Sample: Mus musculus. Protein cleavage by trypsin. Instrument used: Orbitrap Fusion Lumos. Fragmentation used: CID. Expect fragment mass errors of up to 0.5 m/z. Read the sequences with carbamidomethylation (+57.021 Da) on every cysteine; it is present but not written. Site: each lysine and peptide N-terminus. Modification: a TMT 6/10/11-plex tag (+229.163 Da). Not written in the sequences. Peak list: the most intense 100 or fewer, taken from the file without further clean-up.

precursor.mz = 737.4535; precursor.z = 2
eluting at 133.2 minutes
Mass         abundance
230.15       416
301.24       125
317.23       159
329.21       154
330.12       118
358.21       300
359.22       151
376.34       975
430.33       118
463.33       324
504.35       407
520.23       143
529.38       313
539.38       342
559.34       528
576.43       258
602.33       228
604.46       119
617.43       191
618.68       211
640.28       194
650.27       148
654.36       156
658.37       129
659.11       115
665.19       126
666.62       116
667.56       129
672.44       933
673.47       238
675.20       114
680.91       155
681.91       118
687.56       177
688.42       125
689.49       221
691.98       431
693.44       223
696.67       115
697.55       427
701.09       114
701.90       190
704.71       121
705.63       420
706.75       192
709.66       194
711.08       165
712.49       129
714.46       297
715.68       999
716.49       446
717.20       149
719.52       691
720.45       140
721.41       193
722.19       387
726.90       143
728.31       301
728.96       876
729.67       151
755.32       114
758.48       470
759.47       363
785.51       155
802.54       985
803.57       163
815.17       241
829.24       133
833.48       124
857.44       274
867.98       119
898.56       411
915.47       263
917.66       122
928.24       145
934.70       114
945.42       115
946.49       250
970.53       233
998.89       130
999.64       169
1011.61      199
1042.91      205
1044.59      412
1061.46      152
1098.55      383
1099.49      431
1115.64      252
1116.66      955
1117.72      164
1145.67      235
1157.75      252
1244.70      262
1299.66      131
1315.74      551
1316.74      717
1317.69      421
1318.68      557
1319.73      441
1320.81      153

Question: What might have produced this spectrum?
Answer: VNNDLLISK
Certainty: 99%
Runners-up: n/a

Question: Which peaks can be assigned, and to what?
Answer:
- y1 +K, 376.34
- y2 +S, 463.33
- y3 +I, 576.43
- y4 +L, 689.49
- y5 +L, 802.54
- y6 +D, 917.66
- y8 +NN, 1145.67
- b1 +V, 329.21
- b4 +NND, 672.44
- b5 +L, 785.51
- b6 +L, 898.56
- b7 +I, 1011.61
- b8 +S, 1098.55
- y1-H2O, 358.21
- b3-H2O, 539.38
- b4-H2O, 654.36
- a1, 301.24
- a3, 529.38
- prec-H2O^2+, 728.31
- b4 isotope, 673.47
- y5 isotope, 803.57

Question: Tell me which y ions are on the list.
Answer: y1, y2, y3, y4, y5, y6 and y8.

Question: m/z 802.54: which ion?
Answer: The ion at m/z 802.54 is y5, corresponding to the last 5 residues (LLISK), charge 1+.

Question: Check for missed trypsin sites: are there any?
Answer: Zero.

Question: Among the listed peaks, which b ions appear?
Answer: b1, b4, b5, b6, b7 and b8.